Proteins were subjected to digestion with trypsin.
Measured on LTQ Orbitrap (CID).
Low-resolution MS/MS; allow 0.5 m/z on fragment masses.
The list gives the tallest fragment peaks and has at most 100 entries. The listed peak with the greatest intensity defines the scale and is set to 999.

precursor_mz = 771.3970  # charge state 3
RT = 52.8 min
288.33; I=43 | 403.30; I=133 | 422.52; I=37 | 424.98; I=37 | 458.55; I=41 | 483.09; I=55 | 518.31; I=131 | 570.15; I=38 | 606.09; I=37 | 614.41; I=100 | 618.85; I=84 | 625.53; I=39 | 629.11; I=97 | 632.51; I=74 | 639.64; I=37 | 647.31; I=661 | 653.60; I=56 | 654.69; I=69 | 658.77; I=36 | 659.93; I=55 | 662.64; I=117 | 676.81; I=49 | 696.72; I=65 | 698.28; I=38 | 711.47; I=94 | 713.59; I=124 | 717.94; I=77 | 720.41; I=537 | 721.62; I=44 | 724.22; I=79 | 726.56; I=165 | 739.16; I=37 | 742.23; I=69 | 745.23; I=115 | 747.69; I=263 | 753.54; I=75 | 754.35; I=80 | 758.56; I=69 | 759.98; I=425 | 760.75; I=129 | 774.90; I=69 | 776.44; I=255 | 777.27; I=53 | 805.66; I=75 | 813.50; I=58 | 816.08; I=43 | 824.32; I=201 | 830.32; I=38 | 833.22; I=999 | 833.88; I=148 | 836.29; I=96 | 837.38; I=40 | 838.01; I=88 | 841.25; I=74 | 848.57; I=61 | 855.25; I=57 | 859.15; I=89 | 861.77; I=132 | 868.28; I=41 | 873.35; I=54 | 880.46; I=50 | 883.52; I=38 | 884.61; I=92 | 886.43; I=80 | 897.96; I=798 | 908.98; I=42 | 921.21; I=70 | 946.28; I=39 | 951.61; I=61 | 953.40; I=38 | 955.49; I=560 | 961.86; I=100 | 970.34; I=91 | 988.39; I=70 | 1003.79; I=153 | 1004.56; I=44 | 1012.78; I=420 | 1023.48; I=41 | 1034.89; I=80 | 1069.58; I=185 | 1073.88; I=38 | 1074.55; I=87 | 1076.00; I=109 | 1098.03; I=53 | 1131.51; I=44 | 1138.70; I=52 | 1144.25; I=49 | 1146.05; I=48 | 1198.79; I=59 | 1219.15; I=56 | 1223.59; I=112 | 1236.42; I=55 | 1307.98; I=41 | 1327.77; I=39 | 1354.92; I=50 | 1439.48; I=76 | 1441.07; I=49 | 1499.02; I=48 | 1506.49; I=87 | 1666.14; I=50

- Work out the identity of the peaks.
  288.33 → y2
403.30 → y3
518.31 → y4
647.31 → y5
873.35 → y7
988.39 → y8
618.85 → y10 2+
632.51 → b5
745.23 → b6
1223.59 → b10
662.64 → b11 2+
720.41 → b12 2+
833.22 → b14 2+
897.96 → b15 2+
955.49 → b16 2+
1012.78 → b17 2+
1069.58 → b18 2+
614.41 → b5-H2O
711.47 → b12-H2O 2+

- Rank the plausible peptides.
  ILNKYLDSEFTDILEDDLR
Assignment confidence: very strong, 99%

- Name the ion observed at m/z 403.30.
  mz=403.30; ion=y3; description=the last 3 residues (DLR), charge 1+

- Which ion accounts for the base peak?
  The signal at m/z 833.22 corresponds to b14 2+, namely the first 14 residues (ILNKYLDSEFTDIL), charge 2+.

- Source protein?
  NADPH-dependent 2,4-dienoyl-CoA reductase/sulfur reductase-like enzyme (C8U37_10186, A0A2T5IR02), residues 182 to 200.

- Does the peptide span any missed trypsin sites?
  Number missed: 1, directly after K4.